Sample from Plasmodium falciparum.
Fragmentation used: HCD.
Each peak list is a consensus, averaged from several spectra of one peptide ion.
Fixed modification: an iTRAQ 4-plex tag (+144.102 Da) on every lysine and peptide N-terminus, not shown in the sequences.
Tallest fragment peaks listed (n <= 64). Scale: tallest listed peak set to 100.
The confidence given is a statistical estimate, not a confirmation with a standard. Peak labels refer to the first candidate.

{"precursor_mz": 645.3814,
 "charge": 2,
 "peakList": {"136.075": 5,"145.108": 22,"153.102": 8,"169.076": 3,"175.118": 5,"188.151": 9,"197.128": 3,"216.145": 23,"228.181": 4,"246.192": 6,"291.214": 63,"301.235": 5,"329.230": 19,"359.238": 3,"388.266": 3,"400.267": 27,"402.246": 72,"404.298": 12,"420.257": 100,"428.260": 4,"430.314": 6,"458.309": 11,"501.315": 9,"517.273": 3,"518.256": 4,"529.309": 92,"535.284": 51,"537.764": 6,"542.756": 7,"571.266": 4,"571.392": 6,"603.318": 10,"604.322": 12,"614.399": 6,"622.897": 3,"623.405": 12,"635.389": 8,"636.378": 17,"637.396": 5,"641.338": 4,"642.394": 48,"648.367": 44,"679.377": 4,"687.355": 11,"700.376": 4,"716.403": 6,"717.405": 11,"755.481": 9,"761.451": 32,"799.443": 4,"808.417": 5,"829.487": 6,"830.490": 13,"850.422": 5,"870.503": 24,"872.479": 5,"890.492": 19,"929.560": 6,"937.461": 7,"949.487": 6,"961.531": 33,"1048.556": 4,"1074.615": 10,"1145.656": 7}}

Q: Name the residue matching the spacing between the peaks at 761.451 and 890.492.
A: Subtraction gives 129.041, which matches the residue mass of glutamate (E) (129.043).

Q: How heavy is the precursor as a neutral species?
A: 1288.748 Da, calculated as (m/z − 1.00728) × 2.

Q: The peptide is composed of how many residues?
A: Number of residues: 9.

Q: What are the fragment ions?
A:
291.21,y1 +K
420.26,y2 +E
535.28,y3 +D
648.37,y4 +I
761.45,y5 +L
890.49,y6 +E
961.53,y7 +A
1074.62,y8 +I
216.15,b1 +A
329.23,b2 +I
400.27,b3 +A
529.31,b4 +E
642.39,b5 +L
755.48,b6 +I
870.50,b7 +D
402.25,y2-H2O
517.27,y3-H2O
518.26,y3-NH3
872.48,y6-H2O
188.15,a1
301.24,a2
501.32,a4
614.40,a5
636.38,p-H2O++
145.11,cleaved tag

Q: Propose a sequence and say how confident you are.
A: AIAELIDEK (very high, 99%)

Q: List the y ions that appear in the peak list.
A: y1, y2, y3, y4, y5, y6, y7 and y8.

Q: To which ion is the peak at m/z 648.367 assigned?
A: Identity of m/z 648.367: y4 - the last 4 residues (IDEK), charge 1+.

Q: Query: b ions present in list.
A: b1, b2, b3, b4, b5, b6 and b7.